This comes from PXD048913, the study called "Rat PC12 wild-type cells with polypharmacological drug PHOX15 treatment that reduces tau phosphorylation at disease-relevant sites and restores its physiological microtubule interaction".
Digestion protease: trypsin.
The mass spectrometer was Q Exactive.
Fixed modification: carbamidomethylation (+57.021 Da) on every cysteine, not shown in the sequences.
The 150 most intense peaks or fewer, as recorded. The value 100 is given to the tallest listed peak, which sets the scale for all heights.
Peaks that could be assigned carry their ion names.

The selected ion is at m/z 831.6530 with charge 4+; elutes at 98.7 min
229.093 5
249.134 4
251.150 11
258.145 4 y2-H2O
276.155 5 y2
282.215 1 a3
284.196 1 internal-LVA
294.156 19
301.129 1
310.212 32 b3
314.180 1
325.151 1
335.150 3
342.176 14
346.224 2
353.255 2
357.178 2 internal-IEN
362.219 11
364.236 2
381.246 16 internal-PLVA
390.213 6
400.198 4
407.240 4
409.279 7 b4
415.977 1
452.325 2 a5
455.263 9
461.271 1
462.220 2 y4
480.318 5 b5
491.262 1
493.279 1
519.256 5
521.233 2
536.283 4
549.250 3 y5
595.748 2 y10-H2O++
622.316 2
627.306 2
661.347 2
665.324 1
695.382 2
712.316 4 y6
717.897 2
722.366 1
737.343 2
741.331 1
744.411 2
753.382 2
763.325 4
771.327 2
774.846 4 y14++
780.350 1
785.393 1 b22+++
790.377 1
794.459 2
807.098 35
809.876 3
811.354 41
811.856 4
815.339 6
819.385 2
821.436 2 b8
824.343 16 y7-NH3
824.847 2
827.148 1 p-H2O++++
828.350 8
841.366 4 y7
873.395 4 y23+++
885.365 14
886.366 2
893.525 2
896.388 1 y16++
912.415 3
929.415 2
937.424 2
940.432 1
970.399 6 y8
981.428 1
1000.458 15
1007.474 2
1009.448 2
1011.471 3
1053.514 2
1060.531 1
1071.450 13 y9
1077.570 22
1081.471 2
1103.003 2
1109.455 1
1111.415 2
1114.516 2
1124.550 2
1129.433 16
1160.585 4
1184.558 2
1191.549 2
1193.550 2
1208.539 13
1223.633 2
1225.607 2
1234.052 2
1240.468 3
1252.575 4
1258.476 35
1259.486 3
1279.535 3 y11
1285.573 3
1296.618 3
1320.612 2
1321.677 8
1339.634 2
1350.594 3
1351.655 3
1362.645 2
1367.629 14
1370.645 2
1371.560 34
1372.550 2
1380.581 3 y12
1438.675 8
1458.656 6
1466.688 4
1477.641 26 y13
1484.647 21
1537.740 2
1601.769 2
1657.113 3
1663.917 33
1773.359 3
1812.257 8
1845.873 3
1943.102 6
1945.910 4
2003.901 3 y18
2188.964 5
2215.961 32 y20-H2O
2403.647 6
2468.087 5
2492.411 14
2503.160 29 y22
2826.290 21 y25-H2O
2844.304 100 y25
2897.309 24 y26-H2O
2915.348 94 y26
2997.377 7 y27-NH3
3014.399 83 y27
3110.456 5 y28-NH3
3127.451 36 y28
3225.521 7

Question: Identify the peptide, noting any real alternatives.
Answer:
- VPLVAPEDLRDDVIENAPTAHTEEYSGEEK (very high)
Another precursor seems to contribute: YHVPVVVVPEGSASDTQEQAILR [z=3] - 301.129 [b2] | 400.198 [b3] | 695.382 [b6] | 794.459 [b7] | 893.525 [b8] | 1160.585 [y10] | 1601.769 [y15]